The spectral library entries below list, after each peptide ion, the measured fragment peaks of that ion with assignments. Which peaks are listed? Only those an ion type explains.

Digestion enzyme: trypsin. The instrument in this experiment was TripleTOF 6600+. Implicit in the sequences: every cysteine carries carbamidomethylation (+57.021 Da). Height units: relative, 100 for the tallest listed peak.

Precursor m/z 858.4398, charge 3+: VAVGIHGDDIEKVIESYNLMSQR
270.184(6%) b_3
327.198(10%) b_4
390.204(16%) y_3
440.289(6%) b_5
577.353(13%) b_6
634.325(6%) y_5
667.364(29%) b_13++
723.898(13%) b_14++
748.367(16%) y_6
749.390(10%) b_8
801.735(10%) y_21+++
864.435(10%) b_9
911.447(13%) y_7
977.499(13%) b_10
998.481(36%) y_8
1106.548(39%) b_11
1127.519(55%) y_9
1234.655(13%) b_12
1240.612(100%) y_10
1339.666(16%) y_11
2134.018(20%) y_18
2573.311(58%) p
Probability: 0.99

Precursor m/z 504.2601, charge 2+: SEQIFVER
217.083(30%) b_2
275.652(12%) y_4++
304.162(24%) y_2
327.132(18%) b_3-H2O
345.139(21%) b_3
387.717(7%) y_6-NH3++
403.227(30%) y_3
430.233(18%) a_4
458.221(18%) b_4
550.304(65%) y_4
663.372(100%) y_5
773.425(16%) y_6-H2O
791.451(53%) y_6
Probability: 0.99